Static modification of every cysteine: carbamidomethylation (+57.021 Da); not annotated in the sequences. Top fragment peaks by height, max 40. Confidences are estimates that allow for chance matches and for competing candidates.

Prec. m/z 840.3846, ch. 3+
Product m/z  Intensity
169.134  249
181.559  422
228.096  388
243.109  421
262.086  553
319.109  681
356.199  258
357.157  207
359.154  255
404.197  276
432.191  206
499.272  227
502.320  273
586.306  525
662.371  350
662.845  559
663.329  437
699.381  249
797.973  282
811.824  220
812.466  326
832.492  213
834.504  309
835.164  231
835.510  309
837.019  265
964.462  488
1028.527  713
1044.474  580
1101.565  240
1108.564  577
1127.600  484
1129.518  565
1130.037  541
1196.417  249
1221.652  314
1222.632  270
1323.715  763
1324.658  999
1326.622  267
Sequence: TCGLCGDFN(-nh3)GMPVVSELLSHNTK
Posterior probability: 70%
Peak assignments:
ion	m/z
b2	262.086
b3	319.109
a4	404.197
b4	432.191
y4	499.272
y5	586.306
y12 2+	662.371
y6	699.381
y7	812.466
y18 2+	964.462
y9	1028.527
y19 2+	1044.474
y10	1127.600
y21 2+	1129.518
b11	1196.417
y12	1323.715

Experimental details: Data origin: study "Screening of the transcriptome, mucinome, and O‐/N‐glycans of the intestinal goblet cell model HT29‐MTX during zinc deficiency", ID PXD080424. Material from Homo sapiens was analysed. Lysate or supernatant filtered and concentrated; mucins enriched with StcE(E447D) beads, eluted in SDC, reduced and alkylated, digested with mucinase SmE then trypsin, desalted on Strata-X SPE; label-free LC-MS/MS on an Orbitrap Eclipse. Cleaved with trypsin. Run on Orbitrap Eclipse, fragmented with HCD.